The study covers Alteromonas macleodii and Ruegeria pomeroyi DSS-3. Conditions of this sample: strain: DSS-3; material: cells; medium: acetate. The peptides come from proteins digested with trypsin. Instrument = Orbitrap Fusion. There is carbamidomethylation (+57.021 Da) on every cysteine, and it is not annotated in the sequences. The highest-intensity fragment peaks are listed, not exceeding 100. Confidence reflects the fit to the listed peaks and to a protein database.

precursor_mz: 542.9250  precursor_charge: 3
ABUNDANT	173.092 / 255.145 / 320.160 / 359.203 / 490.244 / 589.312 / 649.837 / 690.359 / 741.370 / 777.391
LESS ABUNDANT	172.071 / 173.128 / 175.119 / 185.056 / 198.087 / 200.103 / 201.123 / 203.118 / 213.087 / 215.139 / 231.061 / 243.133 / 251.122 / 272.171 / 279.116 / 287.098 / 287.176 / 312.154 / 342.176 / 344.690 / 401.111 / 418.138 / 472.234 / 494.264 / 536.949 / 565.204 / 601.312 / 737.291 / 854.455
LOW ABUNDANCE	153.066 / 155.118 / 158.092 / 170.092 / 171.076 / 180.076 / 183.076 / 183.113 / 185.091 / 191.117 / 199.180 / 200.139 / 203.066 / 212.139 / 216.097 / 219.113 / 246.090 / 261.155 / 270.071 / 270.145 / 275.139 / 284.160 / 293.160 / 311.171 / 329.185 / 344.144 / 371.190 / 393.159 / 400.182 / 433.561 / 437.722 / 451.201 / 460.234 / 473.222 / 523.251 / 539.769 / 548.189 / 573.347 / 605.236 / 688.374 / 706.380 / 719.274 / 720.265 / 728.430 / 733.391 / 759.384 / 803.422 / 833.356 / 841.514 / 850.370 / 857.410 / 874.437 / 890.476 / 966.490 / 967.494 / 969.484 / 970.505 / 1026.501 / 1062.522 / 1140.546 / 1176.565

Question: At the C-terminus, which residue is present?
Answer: That is arginine (R).

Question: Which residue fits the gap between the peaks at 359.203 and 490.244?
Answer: The peaks are 131.041 apart, matching methionine (M) with residue mass 131.040.

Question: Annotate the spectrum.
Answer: 175.119 y_1; 272.171 y_2; 359.203 y_3; 490.244 y_4; 589.312 y_5; 690.359 y_6; 777.391 y_7; 890.476 y_8; 1062.522 y_10; 1176.565 y_11; 173.092 b_2; 320.160 b_3; 451.201 b_4; 737.291 b_7; 850.370 b_8; 158.092 y_1-17; 255.145 y_2-17; 342.176 y_3-17; 472.234 y_4-18; 473.222 y_4-17; 759.384 y_7-18; 523.251 y_10-17(2+); 605.236 b_6-17; 719.274 b_7-18; 720.265 b_7-17; 833.356 b_8-17; 172.071 internal NG; 173.128 internal LS-28; 183.113 internal LS-18; 185.091 internal SP; 191.117 internal AF-28; 201.123 internal LS; 219.113 internal AF; 246.090 internal MN; 251.122 internal FM-28; 279.116 internal FM; 287.098 internal NGD; 393.159 internal FMN; 400.182 internal NGDL; 418.138 internal MNGD

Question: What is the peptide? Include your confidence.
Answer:
1) TAFMNGDLSTVMSPR, 0.99

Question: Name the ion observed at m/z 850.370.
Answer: The peak at m/z 850.370 is the ion b_8, which here means the first 8 residues (TAFMNGDL), charge 1+.

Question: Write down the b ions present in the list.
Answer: b2, b3, b4, b7 and b8.